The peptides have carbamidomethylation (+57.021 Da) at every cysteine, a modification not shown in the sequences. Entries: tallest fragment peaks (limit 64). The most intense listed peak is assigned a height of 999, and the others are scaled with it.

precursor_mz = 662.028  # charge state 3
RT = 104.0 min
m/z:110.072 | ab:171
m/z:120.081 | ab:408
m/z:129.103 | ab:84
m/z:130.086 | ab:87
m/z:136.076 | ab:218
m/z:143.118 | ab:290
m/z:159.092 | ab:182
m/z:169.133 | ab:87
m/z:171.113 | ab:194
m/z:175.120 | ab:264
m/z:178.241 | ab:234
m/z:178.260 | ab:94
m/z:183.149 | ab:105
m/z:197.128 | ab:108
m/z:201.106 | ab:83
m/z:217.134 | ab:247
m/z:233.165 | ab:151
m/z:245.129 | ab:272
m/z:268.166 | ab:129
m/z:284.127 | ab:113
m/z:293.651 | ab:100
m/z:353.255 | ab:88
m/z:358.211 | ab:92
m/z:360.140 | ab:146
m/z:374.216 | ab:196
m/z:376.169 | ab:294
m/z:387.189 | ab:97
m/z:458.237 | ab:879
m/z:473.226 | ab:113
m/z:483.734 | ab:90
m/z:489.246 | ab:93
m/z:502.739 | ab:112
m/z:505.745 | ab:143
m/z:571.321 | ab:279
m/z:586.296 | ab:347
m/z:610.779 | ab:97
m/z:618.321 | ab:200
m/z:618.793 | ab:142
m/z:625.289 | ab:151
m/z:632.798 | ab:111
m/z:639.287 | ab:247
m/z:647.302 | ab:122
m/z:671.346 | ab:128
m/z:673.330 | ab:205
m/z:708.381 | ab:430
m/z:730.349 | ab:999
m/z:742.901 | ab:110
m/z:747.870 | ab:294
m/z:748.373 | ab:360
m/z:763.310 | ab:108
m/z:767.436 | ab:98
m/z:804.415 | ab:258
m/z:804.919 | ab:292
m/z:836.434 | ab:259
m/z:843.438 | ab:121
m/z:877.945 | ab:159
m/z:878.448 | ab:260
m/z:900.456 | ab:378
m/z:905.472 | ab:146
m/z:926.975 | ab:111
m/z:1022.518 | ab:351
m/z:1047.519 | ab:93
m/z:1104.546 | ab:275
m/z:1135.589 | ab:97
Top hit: AVTDLPLGIGFGIGSPDQAR
Estimated confidence: 0.90
Mods: none; Formula: C88H142N24O28; Calculated monoisotopic mass: 1983.0425 Da; Neutral mass: 1983.062 Da
Peak assignments: 120.081 = immonium F; 143.118 = a2; 171.113 = b2; 175.120 = y1; 245.129 = y4^2; 268.166 = internal PLG; 293.651 = y5^2; 374.216 = y3; 387.189 = b4; 489.246 = y4; 586.296 = y5; 673.330 = y6; 730.349 = y7; 742.901 = y15^2; 767.436 = b8; 843.438 = y8; 900.456 = y9; 1047.519 = y10; 1104.546 = y11

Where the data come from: The biological material was derived from Moorella thermoacetica ATCC 39073. Sample details: strain: ATCC 39073. Digestion enzyme: trypsin. Fragment spectra were generated by HCD and measured on Orbitrap Fusion Lumos.